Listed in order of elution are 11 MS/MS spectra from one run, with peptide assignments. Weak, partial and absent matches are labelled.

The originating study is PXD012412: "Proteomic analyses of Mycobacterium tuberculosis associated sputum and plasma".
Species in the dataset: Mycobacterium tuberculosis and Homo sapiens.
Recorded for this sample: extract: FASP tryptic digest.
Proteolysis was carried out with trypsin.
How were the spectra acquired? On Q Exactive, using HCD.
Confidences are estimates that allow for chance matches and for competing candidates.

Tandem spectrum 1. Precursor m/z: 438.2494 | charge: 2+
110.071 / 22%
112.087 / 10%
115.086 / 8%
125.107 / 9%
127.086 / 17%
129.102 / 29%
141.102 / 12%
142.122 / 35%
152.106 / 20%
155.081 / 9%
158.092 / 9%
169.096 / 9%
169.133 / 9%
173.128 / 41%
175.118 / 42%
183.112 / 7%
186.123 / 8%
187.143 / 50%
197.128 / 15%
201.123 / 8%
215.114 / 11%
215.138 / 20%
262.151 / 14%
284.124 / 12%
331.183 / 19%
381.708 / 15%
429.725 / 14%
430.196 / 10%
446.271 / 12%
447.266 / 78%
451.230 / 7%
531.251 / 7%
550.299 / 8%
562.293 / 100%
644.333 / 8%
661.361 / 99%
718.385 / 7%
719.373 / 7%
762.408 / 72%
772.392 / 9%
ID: LTVDK[Carbamidomethyl]SR
Match probability: 75%
Annotation:
110.071 / 22% = ?
112.087 / 10% = Imm-R-NH3
115.086 / 8% = ?
125.107 / 9% = ?
127.086 / 17% = ?
129.102 / 29% = ?
141.102 / 12% = ?
142.122 / 35% = ?
152.106 / 20% = ?
155.081 / 9% = ?
158.092 / 9% = y1-NH3
169.096 / 9% = ?
169.133 / 9% = ?
173.128 / 41% = internal TV-CO
175.118 / 42% = y1
183.112 / 7% = internal TV-H2O
186.123 / 8% = ?
187.143 / 50% = a2
197.128 / 15% = b2-H2O
201.123 / 8% = internal TV
215.114 / 11% = ?
215.138 / 20% = b2
262.151 / 14% = y2
284.124 / 12% = ?
331.183 / 19% = y5++
381.708 / 15% = y6++
429.725 / 14% = ?
430.196 / 10% = ?
446.271 / 12% = ?
447.266 / 78% = y3
451.230 / 7% = ?
531.251 / 7% = ?
550.299 / 8% = ?
562.293 / 100% = y4
644.333 / 8% = y5-NH3
661.361 / 99% = y5
718.385 / 7% = ?
719.373 / 7% = ?
762.408 / 72% = y6
772.392 / 9% = ?

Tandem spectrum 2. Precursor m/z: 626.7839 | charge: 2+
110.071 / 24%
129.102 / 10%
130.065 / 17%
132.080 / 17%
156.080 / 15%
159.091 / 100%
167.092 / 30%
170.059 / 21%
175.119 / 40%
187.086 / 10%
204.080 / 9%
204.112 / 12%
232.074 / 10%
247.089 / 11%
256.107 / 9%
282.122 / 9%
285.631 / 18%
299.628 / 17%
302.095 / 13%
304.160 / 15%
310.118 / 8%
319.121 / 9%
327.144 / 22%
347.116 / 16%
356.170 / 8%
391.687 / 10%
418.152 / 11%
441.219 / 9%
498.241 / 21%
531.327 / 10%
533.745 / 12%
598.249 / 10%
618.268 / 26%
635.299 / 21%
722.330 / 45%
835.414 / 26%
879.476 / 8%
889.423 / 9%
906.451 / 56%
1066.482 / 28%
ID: WC[Carbamidomethyl]ALSHH[Carbamidomethyl]ER
Match probability: 40%
Not ruled out: WC[Carbamidomethyl]ALSH[Carbamidomethyl]HER [35%]
Annotation (best match):
110.071 / 24% = Imm-H
129.102 / 10% = ?
130.065 / 17% = ?
132.080 / 17% = ?
156.080 / 15% = ?
159.091 / 100% = Imm-W
167.092 / 30% = ?
170.059 / 21% = ?
175.119 / 40% = y1
187.086 / 10% = ?
204.080 / 9% = internal C[Carbamidomethyl]A-CO
204.112 / 12% = ?
232.074 / 10% = internal C[Carbamidomethyl]A
247.089 / 11% = ?
256.107 / 9% = ?
282.122 / 9% = ?
285.631 / 18% = ?
299.628 / 17% = ?
302.095 / 13% = ?
304.160 / 15% = y2
310.118 / 8% = ?
319.121 / 9% = a2
327.144 / 22% = ?
347.116 / 16% = b2
356.170 / 8% = ?
391.687 / 10% = ?
418.152 / 11% = b3
441.219 / 9% = ?
498.241 / 21% = y3
531.327 / 10% = ?
533.745 / 12% = y8++
598.249 / 10% = ?
618.268 / 26% = b5
635.299 / 21% = y4
722.330 / 45% = y5
835.414 / 26% = y6
879.476 / 8% = ?
889.423 / 9% = y7-NH3
906.451 / 56% = y7
1066.482 / 28% = y8

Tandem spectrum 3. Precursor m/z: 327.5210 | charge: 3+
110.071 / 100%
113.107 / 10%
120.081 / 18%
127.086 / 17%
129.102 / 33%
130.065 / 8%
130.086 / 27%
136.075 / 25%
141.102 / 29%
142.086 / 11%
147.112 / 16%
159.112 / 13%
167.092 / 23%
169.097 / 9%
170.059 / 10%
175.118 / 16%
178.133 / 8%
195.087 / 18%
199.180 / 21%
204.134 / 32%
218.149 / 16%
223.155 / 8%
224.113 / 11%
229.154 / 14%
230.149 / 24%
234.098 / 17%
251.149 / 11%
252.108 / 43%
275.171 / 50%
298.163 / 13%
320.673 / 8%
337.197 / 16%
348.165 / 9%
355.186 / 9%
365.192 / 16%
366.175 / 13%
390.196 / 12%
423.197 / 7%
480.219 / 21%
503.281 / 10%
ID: ILGGHLD[Carbamidomethyl]AK
Match probability: 70%
Annotation:
110.071 / 100% = Imm-H
113.107 / 10% = ?
120.081 / 18% = ?
127.086 / 17% = ?
129.102 / 33% = y1-H2O
130.065 / 8% = ?
130.086 / 27% = y1-NH3
136.075 / 25% = ?
141.102 / 29% = ?
142.086 / 11% = ?
147.112 / 16% = y1
159.112 / 13% = ?
167.092 / 23% = ?
169.097 / 9% = ?
170.059 / 10% = ?
175.118 / 16% = ?
178.133 / 8% = ?
195.087 / 18% = ?
199.180 / 21% = a2
204.134 / 32% = ?
218.149 / 16% = y2
223.155 / 8% = ?
224.113 / 11% = ?
229.154 / 14% = ?
230.149 / 24% = ?
234.098 / 17% = ?
251.149 / 11% = ?
252.108 / 43% = internal GGH
275.171 / 50% = ?
298.163 / 13% = ?
320.673 / 8% = y5++
337.197 / 16% = ?
348.165 / 9% = ?
355.186 / 9% = ?
365.192 / 16% = internal LGGH
366.175 / 13% = ?
390.196 / 12% = y3
423.197 / 7% = internal HLD[Carbamidomethyl]
480.219 / 21% = internal GHLD[Carbamidomethyl]
503.281 / 10% = y4

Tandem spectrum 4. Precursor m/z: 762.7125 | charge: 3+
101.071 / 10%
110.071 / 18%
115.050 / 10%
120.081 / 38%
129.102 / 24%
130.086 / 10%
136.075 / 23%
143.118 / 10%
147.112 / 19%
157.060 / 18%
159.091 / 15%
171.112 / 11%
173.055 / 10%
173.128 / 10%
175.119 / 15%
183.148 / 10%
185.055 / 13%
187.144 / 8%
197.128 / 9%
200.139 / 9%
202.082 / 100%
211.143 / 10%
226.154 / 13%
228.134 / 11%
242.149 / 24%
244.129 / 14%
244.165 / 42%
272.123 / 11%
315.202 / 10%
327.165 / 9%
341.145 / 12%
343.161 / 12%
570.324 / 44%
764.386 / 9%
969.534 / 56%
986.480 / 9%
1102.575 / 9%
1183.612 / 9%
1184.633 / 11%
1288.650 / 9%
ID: SNIGSNYVYWYQQLPGTAPK
Match probability: 90%
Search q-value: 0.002; Specificity: one end was not made by the enzyme
Annotation:
101.071 / 10% = Imm-Q
110.071 / 18% = ?
115.050 / 10% = ?
120.081 / 38% = ?
129.102 / 24% = y1-H2O
130.086 / 10% = y1-NH3
136.075 / 23% = Imm-Y
143.118 / 10% = internal IG-CO
147.112 / 19% = y1
157.060 / 18% = ?
159.091 / 15% = Imm-W
171.112 / 11% = internal IG
173.055 / 10% = ?
173.128 / 10% = ?
175.119 / 15% = ?
183.148 / 10% = internal LP-CO
185.055 / 13% = b2-NH3
187.144 / 8% = ?
197.128 / 9% = ?
200.139 / 9% = ?
202.082 / 100% = b2
211.143 / 10% = internal LP
226.154 / 13% = y2-H2O
228.134 / 11% = y5-H2O++
242.149 / 24% = internal QL
244.129 / 14% = ?
244.165 / 42% = y2
272.123 / 11% = ?
315.202 / 10% = y3
327.165 / 9% = internal PGTA
341.145 / 12% = ?
343.161 / 12% = ?
570.324 / 44% = y6
764.386 / 9% = ?
969.534 / 56% = ?
986.480 / 9% = y17++
1102.575 / 9% = y10
1183.612 / 9% = ?
1184.633 / 11% = ?
1288.650 / 9% = ?

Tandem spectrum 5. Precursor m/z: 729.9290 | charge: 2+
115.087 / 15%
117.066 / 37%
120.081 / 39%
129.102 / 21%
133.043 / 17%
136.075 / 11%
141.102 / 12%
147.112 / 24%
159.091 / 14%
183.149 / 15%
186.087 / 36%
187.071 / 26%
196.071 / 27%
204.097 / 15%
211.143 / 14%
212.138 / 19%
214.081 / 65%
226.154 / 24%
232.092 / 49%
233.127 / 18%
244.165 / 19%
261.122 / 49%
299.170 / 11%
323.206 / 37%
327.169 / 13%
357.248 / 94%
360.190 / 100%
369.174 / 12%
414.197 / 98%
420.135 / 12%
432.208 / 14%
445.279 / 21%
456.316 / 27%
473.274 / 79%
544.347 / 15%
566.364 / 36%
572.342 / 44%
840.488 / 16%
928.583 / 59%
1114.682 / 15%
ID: [Carbamidomethyl]-SSLSVPYVIVPLK
Match probability: 70%
Annotation:
115.087 / 15% = ?
117.066 / 37% = a1
120.081 / 39% = ?
129.102 / 21% = y1-H2O
133.043 / 17% = ?
136.075 / 11% = Imm-Y
141.102 / 12% = ?
147.112 / 24% = y1
159.091 / 14% = ?
183.149 / 15% = internal PL-CO
186.087 / 36% = ?
187.071 / 26% = ?
196.071 / 27% = ?
204.097 / 15% = a2
211.143 / 14% = internal PL
212.138 / 19% = ?
214.081 / 65% = b2-H2O
226.154 / 24% = ?
232.092 / 49% = b2
233.127 / 18% = internal PY-CO
244.165 / 19% = ?
261.122 / 49% = internal PY
299.170 / 11% = ?
323.206 / 37% = ?
327.169 / 13% = ?
357.248 / 94% = y3
360.190 / 100% = internal VPY
369.174 / 12% = ?
414.197 / 98% = b4-H2O
420.135 / 12% = ?
432.208 / 14% = b4
445.279 / 21% = ?
456.316 / 27% = y4
473.274 / 79% = internal PYVI
544.347 / 15% = ?
566.364 / 36% = ?
572.342 / 44% = internal PYVIV
840.488 / 16% = ?
928.583 / 59% = y8
1114.682 / 15% = y10

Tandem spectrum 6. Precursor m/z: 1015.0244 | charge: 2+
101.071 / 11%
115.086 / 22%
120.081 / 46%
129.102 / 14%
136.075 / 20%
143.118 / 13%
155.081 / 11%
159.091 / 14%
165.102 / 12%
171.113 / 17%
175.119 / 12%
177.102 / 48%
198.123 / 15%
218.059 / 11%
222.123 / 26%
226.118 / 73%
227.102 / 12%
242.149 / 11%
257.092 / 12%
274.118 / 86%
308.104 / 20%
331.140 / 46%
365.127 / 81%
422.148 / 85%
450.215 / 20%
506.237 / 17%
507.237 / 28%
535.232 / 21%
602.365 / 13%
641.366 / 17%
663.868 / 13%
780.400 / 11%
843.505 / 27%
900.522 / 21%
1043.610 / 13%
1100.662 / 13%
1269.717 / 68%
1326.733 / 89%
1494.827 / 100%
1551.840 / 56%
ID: no reliable match

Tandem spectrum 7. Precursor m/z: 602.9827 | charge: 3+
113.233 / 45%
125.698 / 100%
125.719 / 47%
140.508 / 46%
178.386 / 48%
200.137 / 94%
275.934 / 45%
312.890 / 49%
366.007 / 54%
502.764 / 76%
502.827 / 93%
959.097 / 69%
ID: unknown

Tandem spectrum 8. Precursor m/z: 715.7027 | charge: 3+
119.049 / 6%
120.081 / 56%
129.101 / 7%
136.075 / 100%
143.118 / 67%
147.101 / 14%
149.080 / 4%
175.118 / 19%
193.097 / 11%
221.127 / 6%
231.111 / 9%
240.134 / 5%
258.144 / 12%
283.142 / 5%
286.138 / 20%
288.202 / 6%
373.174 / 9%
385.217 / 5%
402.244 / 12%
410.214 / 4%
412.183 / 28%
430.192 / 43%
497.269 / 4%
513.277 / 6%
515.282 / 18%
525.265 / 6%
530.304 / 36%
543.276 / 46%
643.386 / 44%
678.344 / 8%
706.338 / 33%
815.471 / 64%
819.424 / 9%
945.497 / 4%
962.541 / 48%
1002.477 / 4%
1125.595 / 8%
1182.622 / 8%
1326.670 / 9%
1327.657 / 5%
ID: [Carbamidomethyl]-IDSGLYLGSGYFTAIQNLR
Match probability: 65%
Not ruled out: ID[Carbamidomethyl]SGLYLGSGYFTAIQNLR [5%]
Annotation (best match):
119.049 / 6% = ?
120.081 / 56% = Imm-F
129.101 / 7% = ?
136.075 / 100% = Imm-Y
143.118 / 67% = a1
147.101 / 14% = ?
149.080 / 4% = ?
175.118 / 19% = y1
193.097 / 11% = ?
221.127 / 6% = ?
231.111 / 9% = ?
240.134 / 5% = ?
258.144 / 12% = a2
283.142 / 5% = ?
286.138 / 20% = b2
288.202 / 6% = y2
373.174 / 9% = b3
385.217 / 5% = y3-NH3
402.244 / 12% = y3
410.214 / 4% = ?
412.183 / 28% = b4-H2O
430.192 / 43% = b4
497.269 / 4% = ?
513.277 / 6% = y4-NH3
515.282 / 18% = a5
525.265 / 6% = b5-H2O
530.304 / 36% = y4
543.276 / 46% = b5
643.386 / 44% = y5
678.344 / 8% = a6
706.338 / 33% = b6
815.471 / 64% = y7
819.424 / 9% = b7
945.497 / 4% = ?
962.541 / 48% = y8
1002.477 / 4% = b10-H2O
1125.595 / 8% = y9
1182.622 / 8% = y10
1326.670 / 9% = y12
1327.657 / 5% = ?

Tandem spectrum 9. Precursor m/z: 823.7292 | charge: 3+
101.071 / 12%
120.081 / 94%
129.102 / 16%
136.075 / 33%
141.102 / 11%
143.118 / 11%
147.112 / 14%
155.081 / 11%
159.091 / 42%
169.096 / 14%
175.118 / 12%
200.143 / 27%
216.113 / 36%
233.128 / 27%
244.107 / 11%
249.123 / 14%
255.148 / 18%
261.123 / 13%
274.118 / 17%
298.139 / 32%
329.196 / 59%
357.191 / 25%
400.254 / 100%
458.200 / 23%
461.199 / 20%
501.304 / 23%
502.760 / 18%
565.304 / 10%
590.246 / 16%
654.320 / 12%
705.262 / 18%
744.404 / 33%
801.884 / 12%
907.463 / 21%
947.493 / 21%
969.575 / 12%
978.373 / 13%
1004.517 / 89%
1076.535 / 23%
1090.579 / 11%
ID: [Carbamidomethyl]-WLPAEYEDGFSLPYGWTPGVK
Match probability: 40%
Annotation:
101.071 / 12% = ?
120.081 / 94% = Imm-F
129.102 / 16% = y1-H2O
136.075 / 33% = Imm-Y
141.102 / 11% = internal PA-CO
143.118 / 11% = ?
147.112 / 14% = y1
155.081 / 11% = internal PG
159.091 / 42% = Imm-W
169.096 / 14% = internal PA
175.118 / 12% = ?
200.143 / 27% = ?
216.113 / 36% = a1
233.128 / 27% = internal PY-CO
244.107 / 11% = b1
249.123 / 14% = ?
255.148 / 18% = ?
261.123 / 13% = internal PY
274.118 / 17% = ?
298.139 / 32% = internal PAE
329.196 / 59% = a2
357.191 / 25% = b2
400.254 / 100% = y4
458.200 / 23% = ?
461.199 / 20% = internal PAEY
501.304 / 23% = y5
502.760 / 18% = y9++
565.304 / 10% = ?
590.246 / 16% = internal PAEYE
654.320 / 12% = b5
705.262 / 18% = ?
744.404 / 33% = y7
801.884 / 12% = ?
907.463 / 21% = y8
947.493 / 21% = ?
969.575 / 12% = ?
978.373 / 13% = ?
1004.517 / 89% = y9
1076.535 / 23% = ?
1090.579 / 11% = ?

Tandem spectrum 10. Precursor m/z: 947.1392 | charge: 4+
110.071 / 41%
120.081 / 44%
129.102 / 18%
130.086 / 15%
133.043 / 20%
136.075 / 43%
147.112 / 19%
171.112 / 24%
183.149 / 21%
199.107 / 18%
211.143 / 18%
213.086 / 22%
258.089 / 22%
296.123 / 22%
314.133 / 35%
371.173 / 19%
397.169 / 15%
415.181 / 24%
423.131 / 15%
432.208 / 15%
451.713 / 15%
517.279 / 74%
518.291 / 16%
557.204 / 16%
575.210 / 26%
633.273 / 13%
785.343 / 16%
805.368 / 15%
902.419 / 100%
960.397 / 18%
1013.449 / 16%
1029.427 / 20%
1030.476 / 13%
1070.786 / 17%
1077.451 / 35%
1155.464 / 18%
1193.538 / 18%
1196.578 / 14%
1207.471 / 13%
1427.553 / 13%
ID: TPDTC[Carbamidomethyl]PLFC[Carbamidomethyl]DFYNPHGGC[Carbamidomethyl]EWHYQPC[Carbamidomethyl]GAPC[Carbamidomethyl]LK selected as M+1
Match probability: 45%
Not ruled out: TPDTC[Carbamidomethyl]PLFC[Carbamidomethyl]DFYN[Deamidated]PHGGC[Carbamidomethyl]EWHYQPC[Carbamidomethyl]GAPC[Carbamidomethyl]LK [40%]
Annotation (best match):
110.071 / 41% = Imm-H
120.081 / 44% = Imm-F
129.102 / 18% = y1-H2O
130.086 / 15% = y1-NH3
133.043 / 20% = Imm-C(cam)
136.075 / 43% = Imm-Y
147.112 / 19% = y1
171.112 / 24% = a2
183.149 / 21% = internal PL-CO
199.107 / 18% = b2
211.143 / 18% = internal PL
213.086 / 22% = internal PD
258.089 / 22% = internal C[Carbamidomethyl]P
296.123 / 22% = b3-H2O
314.133 / 35% = b3
371.173 / 19% = internal C[Carbamidomethyl]PL
397.169 / 15% = b4-H2O
415.181 / 24% = b4
423.131 / 15% = internal FC[Carbamidomethyl]D
432.208 / 15% = ?
451.713 / 15% = y8++
517.279 / 74% = y4
518.291 / 16% = ?
557.204 / 16% = b5-H2O
575.210 / 26% = b5
633.273 / 13% = ?
785.343 / 16% = b7
805.368 / 15% = y7
902.419 / 100% = y8
960.397 / 18% = y16++
1013.449 / 16% = y9-NH3
1029.427 / 20% = ?
1030.476 / 13% = y9
1070.786 / 17% = y26+++
1077.451 / 35% = y18++
1155.464 / 18% = ?
1193.538 / 18% = y10
1196.578 / 14% = ?
1207.471 / 13% = b10
1427.553 / 13% = ?

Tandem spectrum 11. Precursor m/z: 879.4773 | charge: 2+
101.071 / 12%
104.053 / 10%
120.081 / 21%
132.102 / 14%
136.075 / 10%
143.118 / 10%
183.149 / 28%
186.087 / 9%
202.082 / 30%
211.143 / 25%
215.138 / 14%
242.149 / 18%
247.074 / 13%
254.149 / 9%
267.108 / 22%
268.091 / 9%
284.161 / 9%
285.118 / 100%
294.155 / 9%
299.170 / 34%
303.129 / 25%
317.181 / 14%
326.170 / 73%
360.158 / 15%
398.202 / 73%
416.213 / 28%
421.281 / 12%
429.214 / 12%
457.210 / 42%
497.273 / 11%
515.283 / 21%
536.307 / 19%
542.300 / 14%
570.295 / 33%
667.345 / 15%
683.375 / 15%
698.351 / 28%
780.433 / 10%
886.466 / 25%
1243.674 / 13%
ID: NSTIVFPLPIDMLQGI
Match probability: 90%
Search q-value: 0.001; Specificity: one end was not made by the enzyme
Annotation:
101.071 / 12% = Imm-Q
104.053 / 10% = Imm-M
120.081 / 21% = Imm-F
132.102 / 14% = y1
136.075 / 10% = ?
143.118 / 10% = ?
183.149 / 28% = internal PL-CO
186.087 / 9% = internal QG
202.082 / 30% = b2
211.143 / 25% = internal PL
215.138 / 14% = internal TI
242.149 / 18% = internal LQ
247.074 / 13% = internal DM
254.149 / 9% = ?
267.108 / 22% = ?
268.091 / 9% = ?
284.161 / 9% = ?
285.118 / 100% = b3-H2O
294.155 / 9% = ?
299.170 / 34% = y3-H2O
303.129 / 25% = b3
317.181 / 14% = y3
326.170 / 73% = internal PID
360.158 / 15% = internal IDM
398.202 / 73% = b4-H2O
416.213 / 28% = b4
421.281 / 12% = internal PLPI
429.214 / 12% = ?
457.210 / 42% = internal PIDM
497.273 / 11% = b5-H2O
515.283 / 21% = b5
536.307 / 19% = internal PLPID
542.300 / 14% = ?
570.295 / 33% = internal PIDML
667.345 / 15% = internal PLPIDM
683.375 / 15% = ?
698.351 / 28% = internal PIDMLQ
780.433 / 10% = ?
886.466 / 25% = y8
1243.674 / 13% = y11